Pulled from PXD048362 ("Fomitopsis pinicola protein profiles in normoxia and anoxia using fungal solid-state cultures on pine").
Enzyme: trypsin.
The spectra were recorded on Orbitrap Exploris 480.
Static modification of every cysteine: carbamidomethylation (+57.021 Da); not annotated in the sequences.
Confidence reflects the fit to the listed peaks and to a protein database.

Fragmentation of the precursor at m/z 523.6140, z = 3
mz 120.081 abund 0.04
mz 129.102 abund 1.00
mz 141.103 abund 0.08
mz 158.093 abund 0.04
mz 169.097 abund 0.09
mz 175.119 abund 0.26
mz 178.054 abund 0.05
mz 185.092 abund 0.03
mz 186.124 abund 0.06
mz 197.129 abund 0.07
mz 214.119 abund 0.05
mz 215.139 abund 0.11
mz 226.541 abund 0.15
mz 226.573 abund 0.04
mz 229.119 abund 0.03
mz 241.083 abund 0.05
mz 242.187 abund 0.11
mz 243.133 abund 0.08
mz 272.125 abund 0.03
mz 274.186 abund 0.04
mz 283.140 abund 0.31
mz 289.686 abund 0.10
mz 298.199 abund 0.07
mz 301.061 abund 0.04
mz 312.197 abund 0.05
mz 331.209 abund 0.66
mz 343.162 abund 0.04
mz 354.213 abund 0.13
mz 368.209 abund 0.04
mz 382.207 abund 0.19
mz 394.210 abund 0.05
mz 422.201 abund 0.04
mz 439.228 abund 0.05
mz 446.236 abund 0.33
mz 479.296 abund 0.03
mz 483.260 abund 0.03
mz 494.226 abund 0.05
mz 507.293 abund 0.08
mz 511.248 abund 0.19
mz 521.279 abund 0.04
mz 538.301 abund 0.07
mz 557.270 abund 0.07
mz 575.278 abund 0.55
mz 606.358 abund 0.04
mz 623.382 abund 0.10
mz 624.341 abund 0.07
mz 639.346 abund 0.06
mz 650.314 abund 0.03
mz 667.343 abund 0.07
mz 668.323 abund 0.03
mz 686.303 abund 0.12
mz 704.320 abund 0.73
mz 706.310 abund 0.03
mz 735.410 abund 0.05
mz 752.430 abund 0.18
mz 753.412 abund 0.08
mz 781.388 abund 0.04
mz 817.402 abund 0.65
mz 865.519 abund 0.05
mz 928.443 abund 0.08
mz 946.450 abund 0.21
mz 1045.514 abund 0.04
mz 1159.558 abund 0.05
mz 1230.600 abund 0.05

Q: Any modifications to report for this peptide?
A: None.

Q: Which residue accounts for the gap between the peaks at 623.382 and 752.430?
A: Between the peaks lies a gap of 129.048, matching glutamate (E), for which the residue mass is 129.043.

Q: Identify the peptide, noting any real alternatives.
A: IKPANVELEEDGVR (prob. 98%)

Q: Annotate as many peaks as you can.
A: y6 (704.32); y3 (331.21); y7 (817.40); y5 (575.28); y4 (446.24); internal PAN (283.14); y1 (175.12); y8 (946.45); internal PANV (382.21); internal PANVE (511.25); b7 (752.43); b2 (242.19); internal EL-CO (215.14); b6 (623.38); internal PA (169.10); y8-H2O (928.44); internal PA-CO (141.10); b5-NH3 (507.29); internal EL (243.13); b4-NH3^2 (197.13); y5-H2O (557.27); internal NV-CO (186.12); b7-NH3 (735.41); internal NV (214.12); b8 (865.52); y11 (1230.60); y10 (1159.56); b6^2 (312.20); b6-NH3 (606.36); y1-NH3 (158.09); y2 (274.19); y9 (1045.51); b7-NH3^2 (368.21); internal NVE (343.16); internal VE (229.12); internal DGV (272.13)